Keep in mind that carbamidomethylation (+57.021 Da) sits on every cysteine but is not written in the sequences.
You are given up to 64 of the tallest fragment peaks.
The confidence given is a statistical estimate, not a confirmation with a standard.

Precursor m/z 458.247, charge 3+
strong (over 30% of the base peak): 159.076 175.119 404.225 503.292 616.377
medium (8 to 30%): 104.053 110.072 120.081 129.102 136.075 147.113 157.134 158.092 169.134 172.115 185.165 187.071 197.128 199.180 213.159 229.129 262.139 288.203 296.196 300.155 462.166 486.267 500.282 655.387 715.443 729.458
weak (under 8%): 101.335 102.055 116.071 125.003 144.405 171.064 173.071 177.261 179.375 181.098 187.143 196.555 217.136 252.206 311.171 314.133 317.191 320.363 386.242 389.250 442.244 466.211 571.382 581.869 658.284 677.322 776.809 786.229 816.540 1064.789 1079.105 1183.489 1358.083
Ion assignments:
y(1) +R	175.119
y(3) +AA	317.191
y(4) +S	404.225
y(5) +V	503.292
y(6) +I	616.377
y(7) +V	715.443
b(4)	462.166
b(6) +PV	658.284
y(1)-NH3	158.092
y(2)-NH3	229.129
y(5)-NH3	486.267
internal-SA	159.076
internal-PV-CO	169.134
internal-VI-CO	185.165
internal-PV	197.128
internal-VI	213.159
internal-PVV	296.196
internal-SEP	314.133
immonium E	102.055
immonium M	104.053
Best match: MNSEPVVIVSAAR
Assignment confidence: 99%
Molecular formula: C58H101N17O19S
Calculated monoisotopic mass: 1371.7180 Da
Explained intensity: 54%
Backbone bonds with an ion: 7 of 12
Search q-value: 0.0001
Order taken from the database: M1-E4, P5-V6

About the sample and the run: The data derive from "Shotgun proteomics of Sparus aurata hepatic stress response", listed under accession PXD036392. The sample derives from Sparus aurata. Conditions of this sample: material: liver; trial: overcrowding; time: 54 days. The digest was prepared with trypsin. Spectra were acquired on Q Exactive.